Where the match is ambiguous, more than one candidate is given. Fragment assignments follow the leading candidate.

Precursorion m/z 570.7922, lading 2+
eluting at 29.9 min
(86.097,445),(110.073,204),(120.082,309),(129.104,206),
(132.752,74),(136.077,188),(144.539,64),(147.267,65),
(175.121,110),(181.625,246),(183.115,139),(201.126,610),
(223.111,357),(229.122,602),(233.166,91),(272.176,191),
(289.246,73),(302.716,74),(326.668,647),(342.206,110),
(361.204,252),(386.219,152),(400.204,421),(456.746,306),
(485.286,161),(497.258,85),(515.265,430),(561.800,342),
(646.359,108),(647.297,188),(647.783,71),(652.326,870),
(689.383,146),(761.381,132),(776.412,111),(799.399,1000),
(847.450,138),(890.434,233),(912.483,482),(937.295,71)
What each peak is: 175.121 y(1), 272.176 y(2), 386.219 y(3), 515.265 y(4), 652.326 y(5), 326.668 y(5)^2, 799.399 y(6), 400.204 y(6)^2, 912.483 y(7), 456.746 y(7)^2, 229.122 b(2), 342.206 b(3), 497.258 y(4)-18, 201.126 a(2), 561.800 precursor-18^2, 86.097 imm. L/I, 110.073 imm. H, 120.082 imm. F
Potential peptides:
1) EVIFHENPR (prob. 99%)
Elemental formula: C51H77N15O15
Theoretical neutral mass: 1139.5724 Da
Error: -2.2 ppm
Explained intensity: 70%
Order taken from the database: E1-V2

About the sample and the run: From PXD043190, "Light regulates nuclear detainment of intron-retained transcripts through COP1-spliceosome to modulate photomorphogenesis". Species sampled: Arabidopsis thaliana. Conditions of this sample: genotype: DCS1 overexpression (YFP tag); treatment: immunoprecipitation bait DCS1 (YFP tag). The enzyme used for digestion was trypsin. For these measurements the instrument was Orbitrap Fusion and fragmentation was done by HCD.